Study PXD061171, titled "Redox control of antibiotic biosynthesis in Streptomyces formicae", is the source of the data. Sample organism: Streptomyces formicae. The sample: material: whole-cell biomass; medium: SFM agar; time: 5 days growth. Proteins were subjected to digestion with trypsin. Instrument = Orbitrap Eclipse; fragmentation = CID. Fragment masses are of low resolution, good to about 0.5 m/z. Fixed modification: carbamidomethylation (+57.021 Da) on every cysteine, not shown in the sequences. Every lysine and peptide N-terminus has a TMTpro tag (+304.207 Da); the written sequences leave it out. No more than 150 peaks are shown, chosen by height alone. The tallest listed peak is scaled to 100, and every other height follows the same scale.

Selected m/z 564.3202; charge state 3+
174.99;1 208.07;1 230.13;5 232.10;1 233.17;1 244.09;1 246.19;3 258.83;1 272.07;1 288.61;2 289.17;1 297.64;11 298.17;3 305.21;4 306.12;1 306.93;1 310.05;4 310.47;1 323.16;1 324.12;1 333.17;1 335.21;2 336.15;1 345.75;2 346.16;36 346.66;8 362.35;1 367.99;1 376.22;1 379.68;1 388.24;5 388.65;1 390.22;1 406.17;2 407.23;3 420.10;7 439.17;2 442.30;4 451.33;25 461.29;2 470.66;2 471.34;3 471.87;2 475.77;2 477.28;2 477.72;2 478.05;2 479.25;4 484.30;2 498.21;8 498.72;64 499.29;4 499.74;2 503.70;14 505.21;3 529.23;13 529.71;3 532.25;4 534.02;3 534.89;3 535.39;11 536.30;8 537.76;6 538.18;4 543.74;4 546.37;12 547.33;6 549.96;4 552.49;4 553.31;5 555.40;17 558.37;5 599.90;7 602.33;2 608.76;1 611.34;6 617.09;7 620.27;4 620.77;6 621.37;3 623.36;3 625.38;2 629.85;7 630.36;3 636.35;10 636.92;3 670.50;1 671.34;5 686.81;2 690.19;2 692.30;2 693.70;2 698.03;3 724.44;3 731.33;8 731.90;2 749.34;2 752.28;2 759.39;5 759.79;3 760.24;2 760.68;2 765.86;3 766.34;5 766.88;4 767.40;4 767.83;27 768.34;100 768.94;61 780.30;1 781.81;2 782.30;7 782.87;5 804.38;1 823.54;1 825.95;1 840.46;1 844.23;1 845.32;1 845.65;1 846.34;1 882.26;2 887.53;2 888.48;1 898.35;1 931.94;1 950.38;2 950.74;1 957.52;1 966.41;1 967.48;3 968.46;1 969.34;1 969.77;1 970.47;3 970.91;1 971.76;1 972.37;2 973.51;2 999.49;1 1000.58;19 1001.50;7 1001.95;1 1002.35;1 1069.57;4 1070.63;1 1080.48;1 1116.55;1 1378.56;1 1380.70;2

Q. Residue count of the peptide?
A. The peptide is 8 residues long.

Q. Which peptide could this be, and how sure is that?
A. DRDLYLCK [99%]

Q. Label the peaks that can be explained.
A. 451.33 y1 | 611.34 y2 | 724.44 y3 | 1000.58 y5 | 636.35 y7 2+ | 420.10 b1 | 346.16 b3 2+ | 967.48 b5 | 484.30 b5 2+ | 620.77 b7 2+ | 968.46 b5 isotope | 1001.50 y5 isotope

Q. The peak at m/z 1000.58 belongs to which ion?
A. m/z: 1000.58 | Ion: y5 | Description: the last 5 residues (LYLCK), charge 1+

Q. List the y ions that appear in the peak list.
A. y1, y2, y3, y5 and y7.

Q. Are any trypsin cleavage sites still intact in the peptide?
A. After R2; 1 in total.

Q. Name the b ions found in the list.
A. b1, b3, b5 and b7.